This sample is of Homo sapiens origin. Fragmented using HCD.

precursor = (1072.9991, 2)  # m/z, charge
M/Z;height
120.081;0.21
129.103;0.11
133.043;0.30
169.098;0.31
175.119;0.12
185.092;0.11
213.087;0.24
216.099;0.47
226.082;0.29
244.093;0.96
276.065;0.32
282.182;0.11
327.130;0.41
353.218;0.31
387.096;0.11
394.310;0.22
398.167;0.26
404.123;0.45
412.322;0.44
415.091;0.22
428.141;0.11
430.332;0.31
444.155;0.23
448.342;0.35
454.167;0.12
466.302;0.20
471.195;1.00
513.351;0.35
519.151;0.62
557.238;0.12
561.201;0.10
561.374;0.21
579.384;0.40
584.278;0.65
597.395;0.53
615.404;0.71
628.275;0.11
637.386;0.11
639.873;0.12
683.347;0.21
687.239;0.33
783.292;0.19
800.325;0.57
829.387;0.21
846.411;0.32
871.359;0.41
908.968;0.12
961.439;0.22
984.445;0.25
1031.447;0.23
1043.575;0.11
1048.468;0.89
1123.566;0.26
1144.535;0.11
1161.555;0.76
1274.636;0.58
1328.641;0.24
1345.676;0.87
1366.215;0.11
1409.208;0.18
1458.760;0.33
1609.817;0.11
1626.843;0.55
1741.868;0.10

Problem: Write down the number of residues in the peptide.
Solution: It has 19 residues.

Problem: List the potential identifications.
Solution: {"NEC[+57.0215]DPALALLSDYVLHNSN": "near certain, 99%"}

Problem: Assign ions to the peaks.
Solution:
  133.043 imm C(cam)
  169.098 internal-PA
  185.092 internal-DP-CO
  213.087 internal-DP
  216.099 a2
  226.082 b2-H2O
  244.093 b2
  276.065 internal-C[+57.0215]D
  282.182 internal-PAL
  353.218 internal-PALA
  387.096 b3-NH3
  404.123 b3
  444.155 internal-C[+57.0215]DPA
  454.167 y4-NH3
  466.302 internal-PALAL
  471.195 y4
  519.151 b4
  579.384 internal-PALALL
  584.278 y5
  683.347 y6
  687.239 b6
  783.292 b7-NH3
  800.325 b7
  829.387 y7-NH3
  846.411 y7
  871.359 b8
  961.439 y8
  984.445 b9
  1031.447 y9-NH3
  1048.468 y9
  1144.535 y10-NH3
  1161.555 y10
  1274.636 y11
  1328.641 y12-NH3
  1345.676 y12
  1458.760 y13
  1609.817 y15-NH3
  1626.843 y15
  1741.868 y16

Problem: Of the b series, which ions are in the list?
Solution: b2, b3, b4, b6, b7, b8 and b9.

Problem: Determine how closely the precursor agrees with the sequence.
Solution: Theoretical m/z = 1072.9995, thus error = -0.4 ppm.